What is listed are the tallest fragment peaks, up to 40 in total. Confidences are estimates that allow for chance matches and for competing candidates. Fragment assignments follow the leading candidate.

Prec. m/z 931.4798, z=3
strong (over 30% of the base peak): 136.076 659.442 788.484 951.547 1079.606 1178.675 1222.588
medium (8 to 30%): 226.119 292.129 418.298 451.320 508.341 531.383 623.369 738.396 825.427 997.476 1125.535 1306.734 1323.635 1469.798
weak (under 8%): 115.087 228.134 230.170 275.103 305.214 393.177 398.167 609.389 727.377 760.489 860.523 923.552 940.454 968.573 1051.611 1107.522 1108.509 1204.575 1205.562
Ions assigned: y1 451.32; y2 508.34; y3 623.37; y4 738.40; y5 825.43; y6 940.45; y7 997.48; y8 1125.54; y9 1222.59; y10 1323.64; b1 418.30; b2 531.38; b3 659.44; b4 788.48; b5 951.55; b6 1079.61; b7 1178.68; b8 1306.73; b9 1469.80; y8-H2O 1107.52; y8-NH3 1108.51; y9-H2O 1204.58; y9-NH3 1205.56; a4 760.49; a5 923.55; a6 1051.61; int PQ 226.12; int QV 228.13; int YQ 292.13; int QYT 393.18; int PQGD 398.17; imm(Y) 136.08; tag ion 305.21
Peptide: [+304.2071]-ILQEYQVQYTPQGDSDDGK[+304.2071]
Probability correct: 0.99
Mods: a TMTpro tag on the N-terminus and a TMTpro tag on K19; Chemical formula: C110[13C]14H192N26[15N]4O42; Calculated mass: 2791.4161 Da; Share of listed intensity explained: 95%; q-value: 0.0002; Taxon: Rattus norvegicus

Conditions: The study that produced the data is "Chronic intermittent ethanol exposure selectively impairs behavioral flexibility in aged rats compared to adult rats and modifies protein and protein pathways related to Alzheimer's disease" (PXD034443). The sample is from Rattus norvegicus. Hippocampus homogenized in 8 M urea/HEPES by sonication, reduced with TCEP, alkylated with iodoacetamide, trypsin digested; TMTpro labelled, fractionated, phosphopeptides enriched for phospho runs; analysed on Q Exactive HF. Recorded for this sample: material: hippocampus; time: young adult (8 weeks old at start); tmt mix: ethanol gavage and water gavage rats; fraction: 23. Enzymatic digestion was performed using trypsin. Data acquired on Q Exactive HF.